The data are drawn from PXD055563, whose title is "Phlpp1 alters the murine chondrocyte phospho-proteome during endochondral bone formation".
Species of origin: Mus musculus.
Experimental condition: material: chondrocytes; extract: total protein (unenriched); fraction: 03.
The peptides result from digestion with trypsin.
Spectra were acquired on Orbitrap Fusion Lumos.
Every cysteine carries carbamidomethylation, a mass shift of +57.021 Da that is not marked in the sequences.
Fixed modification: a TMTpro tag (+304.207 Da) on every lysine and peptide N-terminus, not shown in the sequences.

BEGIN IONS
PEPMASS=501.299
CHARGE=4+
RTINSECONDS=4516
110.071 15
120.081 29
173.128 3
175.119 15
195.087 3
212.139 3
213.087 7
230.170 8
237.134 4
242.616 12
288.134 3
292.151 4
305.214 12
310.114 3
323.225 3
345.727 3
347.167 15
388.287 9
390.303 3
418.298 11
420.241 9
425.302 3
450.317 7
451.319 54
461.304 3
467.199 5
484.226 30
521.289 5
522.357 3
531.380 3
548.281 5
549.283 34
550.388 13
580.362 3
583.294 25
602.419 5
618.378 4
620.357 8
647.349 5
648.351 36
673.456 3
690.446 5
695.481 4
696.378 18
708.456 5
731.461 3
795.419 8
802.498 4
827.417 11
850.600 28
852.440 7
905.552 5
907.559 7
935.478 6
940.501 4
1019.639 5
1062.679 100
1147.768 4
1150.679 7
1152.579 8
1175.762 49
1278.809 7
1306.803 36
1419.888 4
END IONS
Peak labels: 175.119 y1; 347.167 y3; 484.226 y4; 242.616 y4^2+; 583.294 y5; 292.151 y5^2+; 696.378 y6; 827.417 y7; 940.501 y8; 1152.579 y10; 418.298 b1; 850.600 b2; 1062.679 b4; 1175.762 b5; 1306.803 b6; 1419.888 b7; 467.199 y4-NH3; 390.303 a1; 1147.768 a5; 1278.809 a6; 195.087 int(HG); 213.087 int(PD); 237.134 int(VH); 310.114 int(HGD); 110.071 Imm-H; 305.214 cleaved tag
Call: LKPDIMIVHGDR
Confidence: 0.99
Modifications: only the fixed ones; Formula: C77[13C]14H154N20[15N]4O23S; Monoisotopic mass: 2001.1690 Da; Share of listed intensity explained: 57%; Bond coverage: 9 of 11; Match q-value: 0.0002; Protein: Bifunctional UDP-N-acetylglucosamine 2-epimerase/N-acetylmannosamine kinase (Gne, Q91WG8); Protein positions: 102-113; Species: Mus musculus; Measured neutral mass: 2001.167 Da; Order not fixed by the main ion series: P3-D4, G10-D11
Apparently also in the isolation window: DEVFGTVK (3+, m/z 501.63): 451.319 y1; 549.283 b2; 550.388 y2; 648.351 b3; 708.456 y4; 795.419 b4; 852.440 b5